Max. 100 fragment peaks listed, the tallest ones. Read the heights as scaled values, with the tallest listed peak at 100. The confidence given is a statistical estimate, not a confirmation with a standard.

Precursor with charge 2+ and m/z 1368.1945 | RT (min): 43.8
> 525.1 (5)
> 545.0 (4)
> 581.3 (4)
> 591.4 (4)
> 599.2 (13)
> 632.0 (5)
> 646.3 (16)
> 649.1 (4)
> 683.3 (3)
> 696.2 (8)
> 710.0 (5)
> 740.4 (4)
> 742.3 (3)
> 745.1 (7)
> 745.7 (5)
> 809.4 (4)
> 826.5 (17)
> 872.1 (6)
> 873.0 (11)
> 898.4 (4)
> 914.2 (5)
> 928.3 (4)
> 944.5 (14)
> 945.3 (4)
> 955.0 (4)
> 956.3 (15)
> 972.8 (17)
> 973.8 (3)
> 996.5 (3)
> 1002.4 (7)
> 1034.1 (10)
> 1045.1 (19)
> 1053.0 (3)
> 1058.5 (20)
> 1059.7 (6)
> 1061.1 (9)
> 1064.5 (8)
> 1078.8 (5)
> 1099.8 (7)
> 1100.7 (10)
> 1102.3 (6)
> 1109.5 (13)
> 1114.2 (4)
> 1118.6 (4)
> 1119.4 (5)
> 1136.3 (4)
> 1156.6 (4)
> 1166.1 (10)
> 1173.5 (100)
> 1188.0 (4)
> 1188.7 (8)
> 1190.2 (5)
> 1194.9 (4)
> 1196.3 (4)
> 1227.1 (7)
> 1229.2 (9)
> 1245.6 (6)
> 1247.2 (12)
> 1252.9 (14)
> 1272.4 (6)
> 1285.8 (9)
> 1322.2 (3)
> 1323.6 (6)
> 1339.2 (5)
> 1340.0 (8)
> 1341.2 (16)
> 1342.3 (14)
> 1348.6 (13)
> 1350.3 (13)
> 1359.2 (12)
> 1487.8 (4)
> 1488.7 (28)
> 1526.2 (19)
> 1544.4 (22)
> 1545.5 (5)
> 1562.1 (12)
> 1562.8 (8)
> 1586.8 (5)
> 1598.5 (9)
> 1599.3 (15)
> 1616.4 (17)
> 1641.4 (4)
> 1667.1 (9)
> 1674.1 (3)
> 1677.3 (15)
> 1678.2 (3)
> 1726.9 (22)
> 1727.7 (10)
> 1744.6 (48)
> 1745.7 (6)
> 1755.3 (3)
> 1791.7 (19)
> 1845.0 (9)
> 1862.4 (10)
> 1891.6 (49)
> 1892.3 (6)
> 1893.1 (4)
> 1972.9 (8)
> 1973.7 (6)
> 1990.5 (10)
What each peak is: y5 at 545.0, b6-H2O at 599.2, y6 at 646.3, y16++ at 873.0, y9 at 944.5, y9 isotope at 945.3, y10 at 1058.5, b10-NH3 at 1102.3, y20++ at 1109.5, b10 at 1119.4, y11 at 1173.5, y23++ at 1252.9, y12 at 1272.4, precursor-H2O++ at 1359.2, y14 at 1488.7, y16 at 1744.6, y16 isotope at 1745.7, b16 at 1791.7, y17 at 1891.6
Sequence: ETSTVVNLFQQESVDNAQVTGELVK, probability 99%
Precursor mass error: +3.0 ppm
Bond coverage: 12 of 24
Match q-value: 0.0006
From protein: Peptide/nickel transport system substrate-binding protein/oligopeptide transport system substrate-binding protein (C8U37_10839, A0A2T5IKX0)
Protein positions: 258-282
Observed mass: 2734.374 Da
Stretches of unproven order: E1-T2, S3-V5, V6-L8, E12-S13, A17-V19, G21-K25

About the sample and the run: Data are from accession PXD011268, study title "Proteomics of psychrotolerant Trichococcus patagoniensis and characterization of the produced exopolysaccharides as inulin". The sample was taken from Trichococcus patagoniensis. Sample details: strain: DSM 18806T; material: cells; treatment: growth at 30 °C; extract: French press lysate, in-gel tryptic digest; fraction: gel slice a. The peptides come from proteins digested with trypsin. Mass spectrometer LTQ Orbitrap, fragmentation CID. The fragment scans are low resolution (about ±0.5 m/z).